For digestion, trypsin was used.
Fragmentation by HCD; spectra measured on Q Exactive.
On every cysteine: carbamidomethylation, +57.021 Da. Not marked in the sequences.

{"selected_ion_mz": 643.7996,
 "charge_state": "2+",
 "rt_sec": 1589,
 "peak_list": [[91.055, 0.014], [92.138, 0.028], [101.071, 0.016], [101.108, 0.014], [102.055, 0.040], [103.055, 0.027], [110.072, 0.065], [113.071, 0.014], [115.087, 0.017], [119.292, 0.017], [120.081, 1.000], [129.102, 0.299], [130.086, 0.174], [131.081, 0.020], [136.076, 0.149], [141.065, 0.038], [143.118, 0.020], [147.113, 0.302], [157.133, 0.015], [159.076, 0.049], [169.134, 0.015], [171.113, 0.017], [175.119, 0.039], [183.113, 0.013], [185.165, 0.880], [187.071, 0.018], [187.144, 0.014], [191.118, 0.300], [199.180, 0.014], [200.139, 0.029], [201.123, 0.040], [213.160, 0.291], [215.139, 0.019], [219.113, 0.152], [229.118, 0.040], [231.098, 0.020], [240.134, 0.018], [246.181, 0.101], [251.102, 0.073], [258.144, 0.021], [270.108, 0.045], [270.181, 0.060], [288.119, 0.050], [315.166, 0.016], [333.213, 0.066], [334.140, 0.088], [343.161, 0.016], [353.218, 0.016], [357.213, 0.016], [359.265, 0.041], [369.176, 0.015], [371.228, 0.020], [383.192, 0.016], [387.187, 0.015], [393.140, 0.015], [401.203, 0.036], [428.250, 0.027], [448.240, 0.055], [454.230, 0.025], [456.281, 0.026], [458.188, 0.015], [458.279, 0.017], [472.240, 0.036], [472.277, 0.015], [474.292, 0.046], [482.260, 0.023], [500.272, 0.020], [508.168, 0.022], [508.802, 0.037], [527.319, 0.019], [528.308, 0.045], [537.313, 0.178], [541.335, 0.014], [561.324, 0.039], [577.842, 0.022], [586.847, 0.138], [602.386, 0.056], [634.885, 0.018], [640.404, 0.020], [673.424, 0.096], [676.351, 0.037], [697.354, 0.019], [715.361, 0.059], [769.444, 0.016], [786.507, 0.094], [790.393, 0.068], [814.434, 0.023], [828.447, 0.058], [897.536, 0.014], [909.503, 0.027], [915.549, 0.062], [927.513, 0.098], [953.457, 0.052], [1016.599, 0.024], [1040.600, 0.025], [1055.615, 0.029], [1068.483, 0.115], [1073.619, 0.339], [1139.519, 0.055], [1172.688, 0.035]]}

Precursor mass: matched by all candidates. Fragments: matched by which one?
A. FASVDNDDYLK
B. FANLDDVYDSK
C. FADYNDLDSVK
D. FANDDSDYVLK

Final answer: C, FADYNDLDSVK. Matching b and y ions: 4 for A, 4 for B, 12 for C and 5 for D.

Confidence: 99%
Annotated peaks:
120.081: imm F
147.113: y1
191.118: a2
129.102: y1-H2O
130.086: y1-NH3
219.113: b2
136.076: imm Y
1068.483: y9
246.181: y2
334.140: b3
790.393: y7
333.213: y3
1139.519: y10
448.240: y4
953.457: y8
561.324: y5
676.351: y6
508.168: internal DYND
343.161: internal NDL
387.187: y7-NH3(2+)
393.140: internal DYN
458.188: internal NDLD
101.108: imm K
Likely interfering peptide: IVGTELAKDIVK, charge 2, m/z 643.39; its peaks: b2 213.160, b3 270.181, y3 359.265, b4 371.228, y4 474.292, b5 500.272, y5 602.386, y6 673.424, y7 786.507, y8 915.549, b9 927.513, y9 1016.599, b10 1040.600, y10 1073.619, y11 1172.688